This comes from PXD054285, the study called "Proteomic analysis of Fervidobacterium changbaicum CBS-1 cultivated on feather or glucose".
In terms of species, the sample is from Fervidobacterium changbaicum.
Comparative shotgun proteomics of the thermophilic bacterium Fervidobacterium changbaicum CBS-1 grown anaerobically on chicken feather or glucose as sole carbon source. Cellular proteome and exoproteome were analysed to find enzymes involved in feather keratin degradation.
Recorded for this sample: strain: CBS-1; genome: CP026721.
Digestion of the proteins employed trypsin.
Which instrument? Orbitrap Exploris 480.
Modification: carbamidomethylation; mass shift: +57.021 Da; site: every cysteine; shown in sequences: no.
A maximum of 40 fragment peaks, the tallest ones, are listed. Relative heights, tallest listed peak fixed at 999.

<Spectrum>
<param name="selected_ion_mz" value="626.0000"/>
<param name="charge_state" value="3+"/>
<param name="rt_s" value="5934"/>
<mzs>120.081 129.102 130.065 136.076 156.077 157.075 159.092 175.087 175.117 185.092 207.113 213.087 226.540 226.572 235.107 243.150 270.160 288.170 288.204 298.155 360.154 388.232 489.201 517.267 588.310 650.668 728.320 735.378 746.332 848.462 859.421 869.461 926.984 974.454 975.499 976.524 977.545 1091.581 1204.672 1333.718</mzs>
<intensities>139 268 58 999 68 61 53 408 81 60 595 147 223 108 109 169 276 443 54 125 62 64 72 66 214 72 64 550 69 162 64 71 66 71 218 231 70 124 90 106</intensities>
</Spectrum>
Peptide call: VLNDEFGIVTGYLVTVH 20% / AYFNWINSRGGIHGRK 5%
Another sequence also explains some of the peaks.
Peak identities (first sequence): Imm-Y (136.076), Imm-F (120.081), y(1) (156.077), y(14)³⁺ (517.267)